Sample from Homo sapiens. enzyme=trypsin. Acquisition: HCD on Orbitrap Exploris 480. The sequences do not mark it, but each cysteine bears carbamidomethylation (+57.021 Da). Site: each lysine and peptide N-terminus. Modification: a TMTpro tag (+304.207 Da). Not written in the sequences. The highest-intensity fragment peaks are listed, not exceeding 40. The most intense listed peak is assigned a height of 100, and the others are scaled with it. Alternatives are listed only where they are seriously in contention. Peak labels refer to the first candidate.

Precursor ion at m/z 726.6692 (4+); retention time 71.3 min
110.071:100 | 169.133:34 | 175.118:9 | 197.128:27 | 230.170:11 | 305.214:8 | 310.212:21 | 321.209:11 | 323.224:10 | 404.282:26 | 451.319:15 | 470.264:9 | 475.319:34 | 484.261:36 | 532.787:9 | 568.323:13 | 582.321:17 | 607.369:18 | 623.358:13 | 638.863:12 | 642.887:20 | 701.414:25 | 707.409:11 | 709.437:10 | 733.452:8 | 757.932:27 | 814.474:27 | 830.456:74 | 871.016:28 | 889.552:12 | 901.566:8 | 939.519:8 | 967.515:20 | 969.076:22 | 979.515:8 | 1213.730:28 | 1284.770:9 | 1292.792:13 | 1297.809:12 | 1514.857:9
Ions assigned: 175.118 y1 +R; 889.552 y5; 1213.730 y8 +PLN; 607.369 y8^2; 1284.770 y9 +A; 642.887 y9^2; 707.409 y10^2 +E; 1514.857 y11 +T; 757.932 y11^2; 814.474 y12^2 +L; 871.016 y13^2 +L; 969.076 y15^2 +PV; 404.282 b1 +V; 475.319 b2 +A; 701.414 b4 +PE; 830.456 b5 +E; 967.515 b6 +H; 484.261 b6^2; 532.787 b7^2 +P; 582.321 b8^2 +V; 638.863 b9^2 +L; 939.519 a6; 169.133 internal PV-CO; 197.128 internal PV; 310.212 internal PVL; 110.071 imm(H); 305.214 intact tag
Call: VAPEEHPVLLTEAPLNPKANR
Est. probability: 99%
Lower-ranked matches: none close
Chemical formula: C118[13C]14H217N31[15N]4O37
Cleavages seen: 14 of 20
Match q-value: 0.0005
Residues whose order the peaks leave open: P3-E4, P14-N16, P17-N20